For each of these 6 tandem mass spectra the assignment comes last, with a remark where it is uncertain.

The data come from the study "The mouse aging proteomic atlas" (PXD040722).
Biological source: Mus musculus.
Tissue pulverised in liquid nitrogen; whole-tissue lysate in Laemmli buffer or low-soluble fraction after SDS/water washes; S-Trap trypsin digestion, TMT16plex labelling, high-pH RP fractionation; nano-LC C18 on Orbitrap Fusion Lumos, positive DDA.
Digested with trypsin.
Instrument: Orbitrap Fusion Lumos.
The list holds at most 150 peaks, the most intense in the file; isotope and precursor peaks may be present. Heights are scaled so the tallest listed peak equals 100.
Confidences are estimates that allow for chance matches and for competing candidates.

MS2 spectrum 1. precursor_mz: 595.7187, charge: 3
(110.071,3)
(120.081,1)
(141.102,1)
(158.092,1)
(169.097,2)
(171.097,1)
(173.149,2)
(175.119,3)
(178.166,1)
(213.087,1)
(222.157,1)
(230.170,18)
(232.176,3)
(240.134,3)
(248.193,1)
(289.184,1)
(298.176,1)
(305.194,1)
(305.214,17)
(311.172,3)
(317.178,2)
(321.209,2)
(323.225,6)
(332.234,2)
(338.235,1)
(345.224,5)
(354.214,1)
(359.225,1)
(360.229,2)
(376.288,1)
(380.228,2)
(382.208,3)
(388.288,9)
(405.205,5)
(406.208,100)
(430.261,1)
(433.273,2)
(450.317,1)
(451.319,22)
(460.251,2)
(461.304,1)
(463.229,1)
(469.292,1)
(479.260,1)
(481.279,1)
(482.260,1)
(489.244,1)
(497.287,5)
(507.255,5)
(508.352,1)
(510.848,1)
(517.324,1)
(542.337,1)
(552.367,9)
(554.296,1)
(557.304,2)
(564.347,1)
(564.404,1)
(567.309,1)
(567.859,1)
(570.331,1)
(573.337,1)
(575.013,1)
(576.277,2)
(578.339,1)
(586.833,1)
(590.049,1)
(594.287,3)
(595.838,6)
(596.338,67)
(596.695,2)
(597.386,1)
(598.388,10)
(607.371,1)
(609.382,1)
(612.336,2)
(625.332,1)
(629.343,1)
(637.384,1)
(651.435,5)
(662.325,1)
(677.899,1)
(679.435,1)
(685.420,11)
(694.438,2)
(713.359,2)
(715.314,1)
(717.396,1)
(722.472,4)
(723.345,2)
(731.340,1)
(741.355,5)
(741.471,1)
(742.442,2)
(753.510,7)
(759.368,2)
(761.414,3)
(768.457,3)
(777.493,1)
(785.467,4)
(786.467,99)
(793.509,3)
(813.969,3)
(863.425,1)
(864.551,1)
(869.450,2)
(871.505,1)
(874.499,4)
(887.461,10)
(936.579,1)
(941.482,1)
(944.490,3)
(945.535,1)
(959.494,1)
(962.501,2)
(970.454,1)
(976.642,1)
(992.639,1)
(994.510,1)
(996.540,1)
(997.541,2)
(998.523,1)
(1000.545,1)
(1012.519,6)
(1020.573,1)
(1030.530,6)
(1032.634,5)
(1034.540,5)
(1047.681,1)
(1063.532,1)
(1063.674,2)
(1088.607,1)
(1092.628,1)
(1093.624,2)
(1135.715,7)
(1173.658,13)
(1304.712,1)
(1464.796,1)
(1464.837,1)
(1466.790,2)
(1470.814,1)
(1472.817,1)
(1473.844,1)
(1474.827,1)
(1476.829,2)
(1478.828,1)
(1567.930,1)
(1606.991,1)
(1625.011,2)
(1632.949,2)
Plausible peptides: {"[TMTpro]-K[TMTpro]P[Oxidation]AAAAVTK[TMTpro]": "uncertain, 40%"}
Measured neutral mass: 1784.134 Da
Peaks accounted for:
451.319 → y1
552.367 → y2
651.435 → y3
722.472 → y4
793.509 → y5
864.551 → y6
461.304 → b3++
992.639 → b4
1063.674 → b5
567.859 → b6++
305.214 → cleaved tag

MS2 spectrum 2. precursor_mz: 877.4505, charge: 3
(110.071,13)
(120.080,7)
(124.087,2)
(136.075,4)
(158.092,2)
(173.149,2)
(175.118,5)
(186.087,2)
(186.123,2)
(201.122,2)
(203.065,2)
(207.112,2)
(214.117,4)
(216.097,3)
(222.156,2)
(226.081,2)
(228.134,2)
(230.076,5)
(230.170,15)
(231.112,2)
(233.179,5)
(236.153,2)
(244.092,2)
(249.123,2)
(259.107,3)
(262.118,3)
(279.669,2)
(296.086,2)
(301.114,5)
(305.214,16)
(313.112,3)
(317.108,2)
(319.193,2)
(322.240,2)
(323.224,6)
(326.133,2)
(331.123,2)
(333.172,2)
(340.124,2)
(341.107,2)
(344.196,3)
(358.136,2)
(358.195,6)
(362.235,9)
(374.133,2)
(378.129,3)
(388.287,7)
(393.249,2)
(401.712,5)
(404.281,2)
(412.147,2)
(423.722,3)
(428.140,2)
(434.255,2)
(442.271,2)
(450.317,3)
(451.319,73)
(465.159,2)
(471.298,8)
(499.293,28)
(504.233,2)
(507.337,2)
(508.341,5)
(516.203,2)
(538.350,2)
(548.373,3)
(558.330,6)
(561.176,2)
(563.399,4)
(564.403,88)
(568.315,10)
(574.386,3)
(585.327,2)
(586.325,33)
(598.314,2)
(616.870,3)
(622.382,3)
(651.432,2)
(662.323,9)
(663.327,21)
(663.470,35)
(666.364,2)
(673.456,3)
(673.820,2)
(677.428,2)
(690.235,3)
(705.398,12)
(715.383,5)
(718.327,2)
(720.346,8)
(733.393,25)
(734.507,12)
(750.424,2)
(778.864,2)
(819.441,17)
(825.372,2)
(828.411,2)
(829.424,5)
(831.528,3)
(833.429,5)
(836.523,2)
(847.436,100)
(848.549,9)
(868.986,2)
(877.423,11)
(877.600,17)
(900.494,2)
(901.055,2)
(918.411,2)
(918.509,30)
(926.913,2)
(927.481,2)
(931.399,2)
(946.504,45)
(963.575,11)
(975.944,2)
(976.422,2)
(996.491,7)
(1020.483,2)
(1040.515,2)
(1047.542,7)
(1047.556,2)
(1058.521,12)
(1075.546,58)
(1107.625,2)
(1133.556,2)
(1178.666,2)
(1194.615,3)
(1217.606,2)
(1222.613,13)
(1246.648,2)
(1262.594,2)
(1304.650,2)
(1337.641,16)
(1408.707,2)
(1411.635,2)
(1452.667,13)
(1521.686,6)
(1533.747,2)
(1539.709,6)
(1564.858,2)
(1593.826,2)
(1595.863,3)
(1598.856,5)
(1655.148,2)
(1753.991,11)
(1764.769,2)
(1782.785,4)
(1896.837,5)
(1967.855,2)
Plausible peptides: {"[TMTpro]-GHSFNVEFDDSQDNAVLK[TMTpro]": "secure, 99%"}
Molecular formula: C103[13C]14H178N26[15N]4O38; Measured neutral mass: 2629.330 Da
Peaks accounted for:
451.319 → y1
564.403 → y2
663.470 → y3
734.507 → y4
848.549 → y5
963.575 → y6
1178.666 → y8
1408.707 → y10
362.235 → b1
499.293 → b2
586.325 → b3
733.393 → b4
847.436 → b5
946.504 → b6
1075.546 → b7
1222.613 → b8
1337.641 → b9
1452.667 → b10
1539.709 → b11
1782.785 → b13
1896.837 → b14
1967.855 → b15
831.528 → y5-NH3
568.315 → b3-H2O
715.383 → b4-H2O
358.195 → b4-H2O++
829.424 → b5-H2O
1058.521 → b7-NH3
718.327 → b10-NH3++
1521.686 → b11-H2O
825.372 → b12-H2O++
1764.769 → b13-H2O
471.298 → a2
558.330 → a3
705.398 → a4
819.441 → a5
918.509 → a6
1047.556 → a7
1194.615 → a8
158.092 → NA-CO internal
186.087 → NA internal
186.123 → NV-CO internal
203.065 → DS internal
214.117 → NV internal
216.097 → SQ internal
230.076 → DN internal
244.092 → QD internal
262.118 → FN internal
301.114 → DNA internal
313.112 → DSQ-H2O internal
331.123 → DSQ internal
358.136 → QDN internal
378.129 → FDD internal
465.159 → FDDS internal
110.071 → immonium H
120.080 → immonium F
305.214 → cleaved tag

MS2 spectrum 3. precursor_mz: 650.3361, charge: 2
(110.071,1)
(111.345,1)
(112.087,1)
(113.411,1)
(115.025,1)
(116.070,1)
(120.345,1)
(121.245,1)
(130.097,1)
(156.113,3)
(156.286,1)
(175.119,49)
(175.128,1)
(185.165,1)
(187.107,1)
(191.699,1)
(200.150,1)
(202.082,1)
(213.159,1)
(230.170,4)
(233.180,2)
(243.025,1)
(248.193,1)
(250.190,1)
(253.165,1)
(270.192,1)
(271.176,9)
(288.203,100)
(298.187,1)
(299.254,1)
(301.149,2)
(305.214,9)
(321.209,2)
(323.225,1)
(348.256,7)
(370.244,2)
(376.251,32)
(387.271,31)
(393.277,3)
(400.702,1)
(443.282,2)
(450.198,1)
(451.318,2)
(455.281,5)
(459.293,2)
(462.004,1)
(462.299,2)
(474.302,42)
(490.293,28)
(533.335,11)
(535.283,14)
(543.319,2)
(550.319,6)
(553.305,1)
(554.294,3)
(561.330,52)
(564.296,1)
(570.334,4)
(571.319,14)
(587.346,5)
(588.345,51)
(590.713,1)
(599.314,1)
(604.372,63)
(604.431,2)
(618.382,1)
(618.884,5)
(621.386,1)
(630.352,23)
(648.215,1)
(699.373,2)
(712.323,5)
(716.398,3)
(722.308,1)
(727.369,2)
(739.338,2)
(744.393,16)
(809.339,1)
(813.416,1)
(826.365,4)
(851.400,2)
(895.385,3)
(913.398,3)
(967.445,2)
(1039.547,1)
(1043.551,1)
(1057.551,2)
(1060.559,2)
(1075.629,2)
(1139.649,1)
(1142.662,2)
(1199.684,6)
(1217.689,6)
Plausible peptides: {"[+304.2071]-ANAC[+47.9847]NSVIR": "uncertain, 40%"}
Measured neutral mass: 1298.658 Da
Peaks accounted for:
175.119 → y1
288.203 → y2
387.271 → y3
474.302 → y4
588.345 → y5
739.338 → y6
376.251 → b1
490.293 → b2
561.330 → b3
712.323 → b4
826.365 → b5
913.398 → b6
270.192 → y2-H2O
271.176 → y2-NH3
370.244 → y3-NH3
570.334 → y5-H2O
571.319 → y5-NH3
722.308 → y6-NH3
543.319 → b3-H2O
809.339 → b5-NH3
895.385 → b6-H2O
348.256 → a1
462.299 → a2
533.335 → a3
185.165 → VI-CO internal
187.107 → SV internal
202.082 → NS internal
213.159 → VI internal
301.149 → NSV internal
112.087 → immonium R-NH3
305.214 → cleaved tag

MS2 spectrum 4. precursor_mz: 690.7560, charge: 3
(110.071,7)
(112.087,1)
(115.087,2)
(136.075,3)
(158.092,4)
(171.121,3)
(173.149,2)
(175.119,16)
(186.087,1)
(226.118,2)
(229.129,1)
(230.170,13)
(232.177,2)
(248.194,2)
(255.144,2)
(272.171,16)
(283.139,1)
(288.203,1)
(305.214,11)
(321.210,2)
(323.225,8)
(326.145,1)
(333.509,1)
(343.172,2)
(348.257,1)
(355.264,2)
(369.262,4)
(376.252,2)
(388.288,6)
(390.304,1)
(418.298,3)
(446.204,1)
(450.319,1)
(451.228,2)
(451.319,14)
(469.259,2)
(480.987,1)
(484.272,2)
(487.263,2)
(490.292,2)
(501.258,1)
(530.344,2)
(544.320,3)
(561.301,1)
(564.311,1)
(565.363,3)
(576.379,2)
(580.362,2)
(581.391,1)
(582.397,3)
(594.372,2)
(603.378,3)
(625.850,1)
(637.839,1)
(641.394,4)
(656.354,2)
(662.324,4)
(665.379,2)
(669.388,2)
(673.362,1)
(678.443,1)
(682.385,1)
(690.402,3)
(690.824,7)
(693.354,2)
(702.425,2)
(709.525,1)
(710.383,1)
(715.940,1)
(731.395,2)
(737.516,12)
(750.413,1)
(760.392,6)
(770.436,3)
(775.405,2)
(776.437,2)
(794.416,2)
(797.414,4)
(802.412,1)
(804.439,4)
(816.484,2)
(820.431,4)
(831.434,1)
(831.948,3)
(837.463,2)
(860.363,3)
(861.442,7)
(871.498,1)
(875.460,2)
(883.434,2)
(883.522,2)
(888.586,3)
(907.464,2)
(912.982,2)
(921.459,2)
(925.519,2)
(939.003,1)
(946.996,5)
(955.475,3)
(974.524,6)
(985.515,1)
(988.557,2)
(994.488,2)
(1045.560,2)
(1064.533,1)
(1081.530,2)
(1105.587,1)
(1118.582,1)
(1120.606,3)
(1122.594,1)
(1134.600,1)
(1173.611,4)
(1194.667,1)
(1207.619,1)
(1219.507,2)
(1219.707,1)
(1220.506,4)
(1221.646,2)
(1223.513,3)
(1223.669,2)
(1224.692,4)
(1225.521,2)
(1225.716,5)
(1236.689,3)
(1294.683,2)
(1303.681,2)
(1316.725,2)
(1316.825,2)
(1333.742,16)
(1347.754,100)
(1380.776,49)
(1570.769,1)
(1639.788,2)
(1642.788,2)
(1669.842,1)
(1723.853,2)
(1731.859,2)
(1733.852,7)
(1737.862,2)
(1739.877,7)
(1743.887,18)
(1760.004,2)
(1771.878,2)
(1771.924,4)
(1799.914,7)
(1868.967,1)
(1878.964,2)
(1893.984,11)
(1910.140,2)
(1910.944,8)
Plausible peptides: {"[TMTpro]-K[TMTpro]PPQQLEW[Trp->Kynurenin]K[TMTpro]": "uncertain, 40%"}
Measured neutral mass: 2069.246 Da
Peaks accounted for:
451.319 → y1
641.394 → y2
770.436 → y3
883.522 → y4
1236.689 → y7
1333.742 → y8
737.516 → b1
369.262 → b1++
530.344 → b4++
594.372 → b5++
1316.725 → y8-NH3
709.525 → a1
305.214 → cleaved tag

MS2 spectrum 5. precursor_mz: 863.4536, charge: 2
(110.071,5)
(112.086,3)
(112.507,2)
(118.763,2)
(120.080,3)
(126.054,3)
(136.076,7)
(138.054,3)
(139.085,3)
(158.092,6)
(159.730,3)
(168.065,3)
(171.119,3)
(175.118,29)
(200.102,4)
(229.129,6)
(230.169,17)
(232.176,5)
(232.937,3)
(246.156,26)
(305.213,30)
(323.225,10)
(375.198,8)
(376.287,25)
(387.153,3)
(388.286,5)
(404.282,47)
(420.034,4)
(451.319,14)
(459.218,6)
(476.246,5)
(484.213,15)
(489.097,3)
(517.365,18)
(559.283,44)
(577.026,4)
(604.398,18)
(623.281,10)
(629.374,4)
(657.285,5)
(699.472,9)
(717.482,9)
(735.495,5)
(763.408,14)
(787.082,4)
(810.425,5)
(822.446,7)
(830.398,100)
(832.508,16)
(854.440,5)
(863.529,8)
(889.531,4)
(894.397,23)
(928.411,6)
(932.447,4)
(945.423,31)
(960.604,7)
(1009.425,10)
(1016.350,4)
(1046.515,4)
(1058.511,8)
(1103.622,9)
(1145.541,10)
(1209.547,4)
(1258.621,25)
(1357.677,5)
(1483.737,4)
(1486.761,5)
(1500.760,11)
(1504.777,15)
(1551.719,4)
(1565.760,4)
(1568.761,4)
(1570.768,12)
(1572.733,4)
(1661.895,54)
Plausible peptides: {"[TMTpro]-VLSIN[Deamidated]GVDM[Oxidation]TEAR": "secure, 99%"}
Molecular formula: C66[13C]7H125N17[15N]2O26S; Measured neutral mass: 1724.893 Da
Peaks accounted for:
175.118 → y1
246.156 → y2
375.198 → y3
476.246 → y4
623.281 → y5
894.397 → y8
1009.425 → y9
1209.547 → y11
404.282 → b1
517.365 → b2
604.398 → b3
717.482 → b4
832.508 → b5
889.531 → b6
1103.622 → b8
158.092 → y1-NH3
229.129 → y2-NH3
459.218 → y4-NH3
559.283 → y5-CH4SO
830.398 → y8-CH4SO
945.423 → y9-CH4SO
1058.511 → y10-CH4SO
1145.541 → y11-CH4SO
1258.621 → y12-CH4SO
699.472 → b4-H2O
376.287 → a1
854.440 → precursor-H2O++
387.153 → N[Deamidated]GVD internal
112.086 → immonium R-NH3
305.213 → cleaved tag

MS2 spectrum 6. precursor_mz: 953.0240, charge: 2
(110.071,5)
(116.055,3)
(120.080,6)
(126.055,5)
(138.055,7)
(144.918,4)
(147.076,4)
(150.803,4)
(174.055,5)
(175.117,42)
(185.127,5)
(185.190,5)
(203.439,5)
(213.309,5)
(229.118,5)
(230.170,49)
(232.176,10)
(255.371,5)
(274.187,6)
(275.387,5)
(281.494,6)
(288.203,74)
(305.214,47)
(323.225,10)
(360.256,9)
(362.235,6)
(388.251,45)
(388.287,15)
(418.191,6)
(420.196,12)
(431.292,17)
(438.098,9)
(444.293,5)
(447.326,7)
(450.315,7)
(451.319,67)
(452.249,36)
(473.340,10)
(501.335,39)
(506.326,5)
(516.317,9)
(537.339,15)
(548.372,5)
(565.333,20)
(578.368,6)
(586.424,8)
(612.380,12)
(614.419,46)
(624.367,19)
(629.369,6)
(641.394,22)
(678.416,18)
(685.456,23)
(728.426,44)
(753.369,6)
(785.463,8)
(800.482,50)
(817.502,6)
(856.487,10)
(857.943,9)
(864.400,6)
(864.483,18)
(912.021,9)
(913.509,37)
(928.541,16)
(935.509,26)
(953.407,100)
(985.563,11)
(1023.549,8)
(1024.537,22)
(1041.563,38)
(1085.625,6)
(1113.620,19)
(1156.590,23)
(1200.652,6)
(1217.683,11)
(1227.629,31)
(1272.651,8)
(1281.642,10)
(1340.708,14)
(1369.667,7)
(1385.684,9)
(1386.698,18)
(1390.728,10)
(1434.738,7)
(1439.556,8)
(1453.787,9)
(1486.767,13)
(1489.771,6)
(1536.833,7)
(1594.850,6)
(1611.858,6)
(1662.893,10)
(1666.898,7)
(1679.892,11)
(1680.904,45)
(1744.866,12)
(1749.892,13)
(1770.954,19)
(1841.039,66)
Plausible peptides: {"[TMTpro]-M[Oxidation]LLADQGQSW[Trp->Kynurenin]K[TMTpro]": "probable, 90%"}
Molecular formula: C71[13C]14H139N17[15N]4O25S; Measured neutral mass: 1904.033 Da
Peaks accounted for:
451.319 → y1
641.394 → y2
728.426 → y3
856.487 → y4
913.509 → y5
1041.563 → y6
1156.590 → y7
1227.629 → y8
1340.708 → y9
1453.787 → y10
452.249 → b1
565.333 → b2
678.416 → b3
864.483 → b5
624.367 → y2-NH3
1023.549 → y6-H2O
1024.537 → y6-NH3
501.335 → b2-CH4SO
614.419 → b3-CH4SO
685.456 → b4-CH4SO
800.482 → b5-CH4SO
928.541 → b6-CH4SO
985.563 → b7-CH4SO
1113.620 → b8-CH4SO
1200.652 → b9-CH4SO
1390.728 → b10-CH4SO
537.339 → a2
305.214 → cleaved tag